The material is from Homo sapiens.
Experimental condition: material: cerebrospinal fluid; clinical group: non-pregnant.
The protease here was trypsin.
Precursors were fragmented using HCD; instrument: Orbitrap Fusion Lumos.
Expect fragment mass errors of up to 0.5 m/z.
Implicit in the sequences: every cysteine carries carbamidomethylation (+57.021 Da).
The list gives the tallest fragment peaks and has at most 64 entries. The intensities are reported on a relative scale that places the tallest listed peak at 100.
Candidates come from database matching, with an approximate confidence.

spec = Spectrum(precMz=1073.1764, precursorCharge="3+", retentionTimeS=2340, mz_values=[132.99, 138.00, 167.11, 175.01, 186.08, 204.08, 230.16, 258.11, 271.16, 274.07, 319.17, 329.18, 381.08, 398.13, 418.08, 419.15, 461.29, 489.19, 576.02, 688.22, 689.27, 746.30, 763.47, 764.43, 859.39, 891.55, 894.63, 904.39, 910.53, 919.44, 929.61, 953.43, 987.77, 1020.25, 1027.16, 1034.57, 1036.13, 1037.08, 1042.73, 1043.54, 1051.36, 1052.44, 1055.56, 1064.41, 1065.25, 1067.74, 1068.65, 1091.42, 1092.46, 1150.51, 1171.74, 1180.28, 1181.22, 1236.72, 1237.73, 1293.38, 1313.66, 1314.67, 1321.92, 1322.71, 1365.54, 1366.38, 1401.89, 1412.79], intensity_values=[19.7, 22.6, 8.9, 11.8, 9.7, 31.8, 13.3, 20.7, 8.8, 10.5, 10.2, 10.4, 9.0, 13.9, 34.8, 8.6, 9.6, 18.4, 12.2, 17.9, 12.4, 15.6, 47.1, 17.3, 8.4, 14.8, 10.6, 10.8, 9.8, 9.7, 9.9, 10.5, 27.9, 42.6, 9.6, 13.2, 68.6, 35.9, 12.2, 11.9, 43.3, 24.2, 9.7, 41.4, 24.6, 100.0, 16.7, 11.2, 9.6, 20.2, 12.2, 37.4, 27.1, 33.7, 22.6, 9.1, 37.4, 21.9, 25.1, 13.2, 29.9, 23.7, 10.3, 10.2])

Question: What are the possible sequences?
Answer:
* CPCASGLLCQPHSHSLVYVCKPTFVGSR - near certain

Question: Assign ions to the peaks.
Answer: 132.99 [a(1)], 175.01 [y(1)], 230.16 [a(2)], 258.11 [b(2)], 319.17 [y(3)], 418.08 [y(4) or b(3)], 489.19 [b(4)], 576.02 [b(5) or y(10)++], 746.30 [b(7)], 763.47 [y(7)], 764.43 [y(7) M+1], 859.39 [b(8)], 891.55 [y(8)], 919.44 [y(16)++], 953.43 [b(17)++], 987.77 [y(17)++ or y(26)+++], 1020.25 [y(27)+++], 1027.16 [y(18)-H2O++], 1034.57 [b(18)++ or y(9)-NH3], 1036.13 [y(18)++], 1051.36 [y(9)], 1052.44 [y(9) M+1], 1150.51 [y(10)], 1180.28 [y(20)++], 1236.72 [y(21)++], 1293.38 [y(22)++], 1313.66 [y(11)], 1314.67 [y(11) M+1], 1321.92 [y(23)++], 1365.54 [y(24)++], 1412.79 [y(12)]

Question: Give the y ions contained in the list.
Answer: y1, y3, y7, y8, y9, y10, y11, y12, y16, y18, y20, y21, y22, y23, y24 and y27.

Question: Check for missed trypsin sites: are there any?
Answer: None were missed.

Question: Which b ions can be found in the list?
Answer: b2, b4, b7, b8 and b17.

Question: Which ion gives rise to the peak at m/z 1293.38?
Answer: m/z: 1293.38 | Ion: y(22)++ | Description: the last 22 residues (LLCQPHSHSLVYVCKPTFVGSR), charge 2+